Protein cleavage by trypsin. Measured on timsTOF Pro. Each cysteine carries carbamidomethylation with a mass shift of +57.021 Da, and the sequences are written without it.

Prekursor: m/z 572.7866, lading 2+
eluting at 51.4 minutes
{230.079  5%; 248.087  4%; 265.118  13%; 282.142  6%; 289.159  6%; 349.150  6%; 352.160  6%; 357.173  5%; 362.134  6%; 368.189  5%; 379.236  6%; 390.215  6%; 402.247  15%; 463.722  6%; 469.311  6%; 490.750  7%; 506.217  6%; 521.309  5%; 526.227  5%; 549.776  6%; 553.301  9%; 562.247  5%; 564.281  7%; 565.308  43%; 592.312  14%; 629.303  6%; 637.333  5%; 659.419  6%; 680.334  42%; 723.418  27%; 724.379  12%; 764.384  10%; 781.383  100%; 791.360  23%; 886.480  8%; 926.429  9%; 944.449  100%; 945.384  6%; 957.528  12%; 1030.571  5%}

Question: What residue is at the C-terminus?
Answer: R (arginine).

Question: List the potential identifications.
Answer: SLYTDYLNR [0.99]

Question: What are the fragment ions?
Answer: internal-YT at 265.118, y2 at 289.159, y3 at 402.247, y7-H2O^2 at 463.722, b5-H2O at 562.247, precursor-NH3^2 at 564.281, y4 at 565.308, y5 at 680.334, y6 at 781.383, y7-H2O at 926.429, y7 at 944.449

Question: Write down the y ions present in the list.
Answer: y2, y3, y4, y5, y6 and y7.